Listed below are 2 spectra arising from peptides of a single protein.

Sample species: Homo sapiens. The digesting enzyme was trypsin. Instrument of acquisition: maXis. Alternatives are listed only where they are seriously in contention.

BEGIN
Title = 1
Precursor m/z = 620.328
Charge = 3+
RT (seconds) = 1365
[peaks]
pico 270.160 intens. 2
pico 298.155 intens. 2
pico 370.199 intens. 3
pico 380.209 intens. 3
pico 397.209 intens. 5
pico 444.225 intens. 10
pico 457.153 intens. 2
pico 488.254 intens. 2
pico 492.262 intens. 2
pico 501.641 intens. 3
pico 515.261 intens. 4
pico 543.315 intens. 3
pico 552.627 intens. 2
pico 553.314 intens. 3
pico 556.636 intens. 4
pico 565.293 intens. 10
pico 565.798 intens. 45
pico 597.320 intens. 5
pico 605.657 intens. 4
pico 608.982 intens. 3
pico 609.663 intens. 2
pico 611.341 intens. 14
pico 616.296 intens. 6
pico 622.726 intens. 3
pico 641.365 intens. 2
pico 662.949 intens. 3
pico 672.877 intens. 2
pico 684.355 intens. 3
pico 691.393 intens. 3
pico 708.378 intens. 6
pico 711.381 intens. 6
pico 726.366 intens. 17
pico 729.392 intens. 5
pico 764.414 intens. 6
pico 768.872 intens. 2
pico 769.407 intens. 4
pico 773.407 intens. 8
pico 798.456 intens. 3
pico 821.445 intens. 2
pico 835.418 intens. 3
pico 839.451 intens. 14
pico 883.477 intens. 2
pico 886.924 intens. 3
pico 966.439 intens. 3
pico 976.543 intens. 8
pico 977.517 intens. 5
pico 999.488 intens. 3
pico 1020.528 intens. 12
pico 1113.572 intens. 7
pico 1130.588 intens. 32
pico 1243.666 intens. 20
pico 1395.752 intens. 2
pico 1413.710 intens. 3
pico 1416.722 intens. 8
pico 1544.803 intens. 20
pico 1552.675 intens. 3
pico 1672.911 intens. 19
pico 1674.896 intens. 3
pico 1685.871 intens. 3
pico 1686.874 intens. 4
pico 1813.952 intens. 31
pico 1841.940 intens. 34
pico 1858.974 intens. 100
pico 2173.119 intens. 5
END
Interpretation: WKEATIPGHLN(deam)SYTIK, 0.99
Peak annotations: 611.341 is y5; 726.366 is y6 +N(deam); 839.451 is y7 +L; 1130.588 is y10 +PGH; 565.798 is y10²⁺; 1243.666 is y11 +I; 708.378 is y13²⁺ +AT; 1544.803 is y14 +E; 1672.911 is y15 +K; 444.225 is b3 +WKE; 515.261 is b4 +A; 729.392 is b6 +TI; 883.477 is b8 +PG; 1020.528 is b9 +H; 821.445 is y7-H2O; 1113.572 is y10-NH3; 298.155 is b2-NH3; 711.381 is b6-H2O; 1858.974 is precursor

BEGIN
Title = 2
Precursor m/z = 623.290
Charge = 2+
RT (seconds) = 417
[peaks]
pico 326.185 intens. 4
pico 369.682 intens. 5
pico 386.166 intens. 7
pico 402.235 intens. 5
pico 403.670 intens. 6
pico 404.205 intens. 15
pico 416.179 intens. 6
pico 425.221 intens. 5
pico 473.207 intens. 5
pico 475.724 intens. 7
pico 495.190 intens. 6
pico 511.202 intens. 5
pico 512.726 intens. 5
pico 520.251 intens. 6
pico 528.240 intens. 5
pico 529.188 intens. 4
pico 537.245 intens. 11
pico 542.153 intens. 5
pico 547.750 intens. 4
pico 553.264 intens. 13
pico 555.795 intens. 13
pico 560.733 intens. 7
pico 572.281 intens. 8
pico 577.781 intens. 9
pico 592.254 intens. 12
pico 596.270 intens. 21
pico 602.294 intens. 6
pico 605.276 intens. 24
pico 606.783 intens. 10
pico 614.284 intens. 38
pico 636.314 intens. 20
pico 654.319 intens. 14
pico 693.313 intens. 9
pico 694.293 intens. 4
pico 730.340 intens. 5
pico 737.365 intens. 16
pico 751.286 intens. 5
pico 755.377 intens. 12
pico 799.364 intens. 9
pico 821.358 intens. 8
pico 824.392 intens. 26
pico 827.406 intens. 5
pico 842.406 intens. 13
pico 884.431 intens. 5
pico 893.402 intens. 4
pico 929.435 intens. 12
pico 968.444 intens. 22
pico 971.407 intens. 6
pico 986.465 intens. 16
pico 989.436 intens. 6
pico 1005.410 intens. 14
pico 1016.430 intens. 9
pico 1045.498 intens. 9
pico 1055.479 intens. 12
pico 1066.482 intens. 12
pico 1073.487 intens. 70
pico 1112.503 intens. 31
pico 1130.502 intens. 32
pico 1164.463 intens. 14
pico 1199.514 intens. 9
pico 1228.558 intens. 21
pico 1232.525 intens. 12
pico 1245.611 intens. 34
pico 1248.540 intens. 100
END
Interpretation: HTSVQTTSSGSGP, 0.99
Peak annotations: 592.254 is y7; 693.313 is y8 +T; 821.358 is y9 +Q; 425.221 is b4; 553.264 is b5 +Q; 654.319 is b6 +T; 755.377 is b7 +T; 842.406 is b8 +S; 929.435 is b9 +S; 986.465 is b10 +G; 1073.487 is b11 +S; 537.245 is b11²⁺; 1130.502 is b12 +G; 386.166 is y5-H2O; 473.207 is y6-H2O; 989.436 is y11-H2O; 636.314 is b6-H2O; 737.365 is b7-H2O; 824.392 is b8-H2O; 968.444 is b10-H2O; 1055.479 is b11-H2O; 528.240 is b11-H2O²⁺; 1112.503 is b12-H2O; 1045.498 is a11; 614.284 is precursor-H2O²⁺

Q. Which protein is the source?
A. Fibronectin (FN1, P02751).